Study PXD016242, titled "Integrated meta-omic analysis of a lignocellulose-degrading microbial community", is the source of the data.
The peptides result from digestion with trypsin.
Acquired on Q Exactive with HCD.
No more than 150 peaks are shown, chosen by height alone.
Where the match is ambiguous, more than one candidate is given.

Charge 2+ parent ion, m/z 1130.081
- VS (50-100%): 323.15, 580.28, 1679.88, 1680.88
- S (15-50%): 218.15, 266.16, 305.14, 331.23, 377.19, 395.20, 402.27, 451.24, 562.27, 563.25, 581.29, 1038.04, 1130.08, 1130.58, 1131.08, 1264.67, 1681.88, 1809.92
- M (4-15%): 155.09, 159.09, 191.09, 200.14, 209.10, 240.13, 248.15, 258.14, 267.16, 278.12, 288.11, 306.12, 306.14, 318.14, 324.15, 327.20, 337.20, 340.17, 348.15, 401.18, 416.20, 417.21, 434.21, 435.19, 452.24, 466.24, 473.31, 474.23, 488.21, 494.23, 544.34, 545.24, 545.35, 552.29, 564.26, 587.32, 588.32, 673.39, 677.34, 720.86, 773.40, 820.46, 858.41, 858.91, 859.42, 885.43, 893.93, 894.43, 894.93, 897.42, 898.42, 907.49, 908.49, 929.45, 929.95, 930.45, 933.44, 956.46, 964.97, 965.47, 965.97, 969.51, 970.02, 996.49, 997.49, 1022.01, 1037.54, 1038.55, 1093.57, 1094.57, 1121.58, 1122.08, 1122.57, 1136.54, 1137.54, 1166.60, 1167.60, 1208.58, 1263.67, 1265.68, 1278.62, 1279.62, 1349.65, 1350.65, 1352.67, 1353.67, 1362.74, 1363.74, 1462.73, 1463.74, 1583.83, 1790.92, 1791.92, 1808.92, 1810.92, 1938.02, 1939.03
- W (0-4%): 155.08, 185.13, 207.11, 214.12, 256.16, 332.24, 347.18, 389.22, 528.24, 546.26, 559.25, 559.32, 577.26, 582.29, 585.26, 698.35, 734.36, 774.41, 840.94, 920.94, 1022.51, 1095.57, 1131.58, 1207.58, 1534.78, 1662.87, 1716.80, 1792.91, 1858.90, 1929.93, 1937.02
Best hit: NAHKEPGYVGLWSFEAAALAK [0.99]
Modifications: none
Chemical formula: C105H155N27O29
Calculated mass: 2258.1484 Da
Explained intensity: 71%
Bond coverage: 17 of 20
Measured neutral mass: 2258.147 Da
Residues whose order the peaks leave open: N1-A2, G10-L11, A20-K21
Peak labels: 155.08 int PG | 159.09 immonium W | 185.13 int AL | 200.14 y2-H2O | 209.10 int AH | 214.12 int AAA | 218.15 y2 | 240.13 int KE-H2O | 256.16 int AAL | 258.14 int KE | 266.16 int HK | 267.16 int HK M+1 | 305.14 b3-H2O | 306.12 b3-NH3 | 306.14 b3-H2O M+1 | 318.14 int PGY | 323.15 b3 | 324.15 b3 M+1 | 327.20 int AAAL | 331.23 y3 | 332.24 y3 M+1 | 337.20 int AHK | 348.15 int FEA | 377.19 int HKE-H2O | 395.20 int HKE | 402.27 y4 | 417.21 int PGYV | 434.21 b4-NH3 | 435.19 int SFEA | 451.24 b4 | 452.24 b4 M+1 | 466.24 int AHKE | 473.31 y5 | 474.23 int PGYVG | 544.34 y6 | 545.35 y6 M+1 | 552.29 a5 | 562.27 b5-H2O | 563.25 b5-NH3 | 564.26 b5-NH3 M+1 | 580.28 b5 | 581.29 b5 M+1 | 582.29 b5 M+2 | 587.32 int PGYVGL | 588.32 int PGYVGL M+1 | 673.39 y7 | 677.34 b6 | 734.36 b7 | 820.46 y8 | 858.41 b15 2+ | 858.91 b15 2+ M+1 | 859.42 b15 2+ M+2 | 893.93 b16 2+ | 894.43 b16 2+ M+1 | 894.93 b16 2+ M+2 | 897.42 b8 | 898.42 b8 M+1 | 907.49 y9 | 908.49 y9 M+1 | 920.94 b17-NH3 2+ | 929.45 b17 2+ | 956.46 b18-NH3 2+ | 964.97 b18 2+ | 996.49 b9 | 997.49 b9 M+1 | 1037.54 y19 2+ | 1093.57 y10 | 1094.57 y10 M+1 | 1095.57 y10 M+2 | 1130.08 p 2+ | 1166.60 b11 | 1167.60 b11 M+1 | 1263.67 y12 | 1264.67 y12 M+1 | 1265.68 y12 M+2 | 1352.67 b12 | 1353.67 b12 M+1 | 1362.74 y13 | 1363.74 y13 M+1 | 1679.88 y16 | 1680.88 y16 M+1 | 1681.88 y16 M+2 | 1790.92 y17-H2O | 1791.92 y17-H2O M+1 | 1792.91 y17-H2O M+2 | 1808.92 y17 | 1937.02 y18